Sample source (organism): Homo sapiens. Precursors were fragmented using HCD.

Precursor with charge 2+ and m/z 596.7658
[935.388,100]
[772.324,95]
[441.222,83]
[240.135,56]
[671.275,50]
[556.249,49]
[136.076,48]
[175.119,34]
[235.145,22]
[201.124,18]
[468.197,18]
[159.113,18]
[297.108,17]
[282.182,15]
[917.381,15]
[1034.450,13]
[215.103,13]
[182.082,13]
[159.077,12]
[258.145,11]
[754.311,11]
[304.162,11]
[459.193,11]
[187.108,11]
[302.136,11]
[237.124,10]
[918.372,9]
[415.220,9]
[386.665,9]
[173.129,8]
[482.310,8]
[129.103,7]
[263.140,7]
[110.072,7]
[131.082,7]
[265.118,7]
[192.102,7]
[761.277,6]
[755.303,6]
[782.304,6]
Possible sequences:
  ASVYTDDHER	99%
Chemical formula: C49H73N15O20; Bond coverage: 8 of 9; Source protein: Chromaffin granule amine transporter (SLC18A1, P54219)
Explained peaks: 175.12 = y1, 304.16 = y2, 441.22 = y3, 556.25 = y4, 671.28 = y5, 772.32 = y6, 386.67 = y6++, 935.39 = y7, 468.20 = y7++, 1034.45 = y8, 159.08 = b2, 258.15 = b3, 754.31 = y6-H2O, 755.30 = y6-NH3, 917.38 = y7-H2O, 459.19 = y7-H2O++, 240.14 = b3-H2O, 131.08 = a2, 159.11 = internal SV-CO, 187.11 = internal SV, 235.15 = internal VY-CO, 237.12 = internal YT-CO, 263.14 = internal VY, 265.12 = internal YT, 110.07 = immonium H, 136.08 = immonium Y